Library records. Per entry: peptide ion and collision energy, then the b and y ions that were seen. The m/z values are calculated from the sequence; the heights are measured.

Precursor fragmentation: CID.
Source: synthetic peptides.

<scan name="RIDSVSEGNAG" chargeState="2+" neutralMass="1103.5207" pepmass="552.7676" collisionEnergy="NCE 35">
<mz>318.141 385.219 447.183 472.251 479.733 515.252 534.215 571.320 658.352 787.394 844.416 958.459</mz>
<intensity>0.020 0.020 0.030 0.010 0.090 1.000 0.120 0.150 0.050 0.080 0.020 0.070</intensity>
<label>"y4+" "b3+" "y5+" "b4+" "b9++" "b10++" "y6+" "b5+" "b6+" "b7+" "b8+" "b9+"</label>
</scan>

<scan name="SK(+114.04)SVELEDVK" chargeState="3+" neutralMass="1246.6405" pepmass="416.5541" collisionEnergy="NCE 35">
<mz>147.113 209.108 246.181 258.642 302.171 323.164 330.177 361.208 366.692 379.706 444.227 459.743 490.251 501.741 516.278 551.275 603.335 645.320 732.377 758.404</mz>
<intensity>0.060 0.010 0.340 0.230 0.640 0.580 0.220 0.250 0.170 0.490 0.120 0.180 0.730 0.230 0.360 0.030 1.000 0.430 0.420 0.060</intensity>
<label>"y1+" "b3++" "y2+" "b4++" "y5++" "b5++" "b2+" "y3+" "y6++" "b6++" "b7++" "y8++" "y4+" "b8++" "b4+" "b9++" "y5+" "b5+" "y6+" "b6+"</label>
</scan>

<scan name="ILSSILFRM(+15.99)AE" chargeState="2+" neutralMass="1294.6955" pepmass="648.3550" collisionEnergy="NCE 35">
<mz>219.098 227.175 314.207 366.133 391.697 401.239 448.239 465.792 514.324 522.234 535.271 539.310 574.828 591.813 627.408 669.302 774.476 782.387 895.471 930.577 982.503 1069.535 1077.613 1148.650 1182.619</mz>
<intensity>0.050 0.100 0.050 0.110 0.010 0.070 0.010 0.050 0.300 0.550 0.330 0.560 0.650 0.140 0.260 0.710 0.110 1.000 0.110 0.370 0.120 0.490 0.140 0.080 0.020</intensity>
<label>"y2+" "b2+" "b3+" "y3+" "y6++" "b4+" "y7++" "b8++" "b5+" "y4+" "y9++" "b9++" "b10++" "y10++" "b6+" "y5+" "b7+" "y6+" "y7+" "b8+" "y8+" "y9+" "b9+" "b10+" "y10+"</label>
</scan>

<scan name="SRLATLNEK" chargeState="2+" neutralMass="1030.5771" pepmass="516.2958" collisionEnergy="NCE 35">
<mz>147.113 244.140 276.155 321.700 338.187 357.224 378.722 390.198 428.262 443.243 472.780 503.282 529.309 604.330 642.393 675.367 756.436 788.451 885.479</mz>
<intensity>0.050 0.230 0.170 0.020 0.050 0.100 0.020 0.260 0.300 0.190 0.030 0.130 0.270 0.170 0.800 0.150 0.920 0.300 1.000</intensity>
<label>"y1+" "b2+" "y2+" "b6++" "y6++" "b3+" "b7++" "y3+" "b4+" "b8++" "y8++" "y4+" "b5+" "y5+" "b6+" "y6+" "b7+" "y7+" "b8+"</label>
</scan>